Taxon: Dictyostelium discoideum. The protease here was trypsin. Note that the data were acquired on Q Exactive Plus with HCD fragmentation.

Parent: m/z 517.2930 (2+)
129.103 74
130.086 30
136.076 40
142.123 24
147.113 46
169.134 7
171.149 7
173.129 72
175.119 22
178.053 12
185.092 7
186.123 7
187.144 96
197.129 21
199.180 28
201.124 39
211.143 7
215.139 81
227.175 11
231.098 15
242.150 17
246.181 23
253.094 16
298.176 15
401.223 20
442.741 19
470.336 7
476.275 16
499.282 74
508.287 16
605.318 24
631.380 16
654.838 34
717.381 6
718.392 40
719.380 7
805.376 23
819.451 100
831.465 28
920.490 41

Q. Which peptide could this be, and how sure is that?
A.
- ITTLETEVK (0.99)

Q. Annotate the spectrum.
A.
129.10 → y1-H2O
130.09 → y1-NH3
147.11 → y1
187.14 → a2
197.13 → b2-H2O
215.14 → b2
231.10 → ET internal
246.18 → y2
298.18 → b3-H2O
401.22 → y7-H2O++
476.28 → y4
508.29 → prec-H2O++
605.32 → y5
718.39 → y6
819.45 → y7
920.49 → y8

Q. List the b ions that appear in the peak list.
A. b2.

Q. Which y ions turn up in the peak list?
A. y1, y2, y4, y5, y6, y7 and y8.

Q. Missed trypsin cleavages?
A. No, none.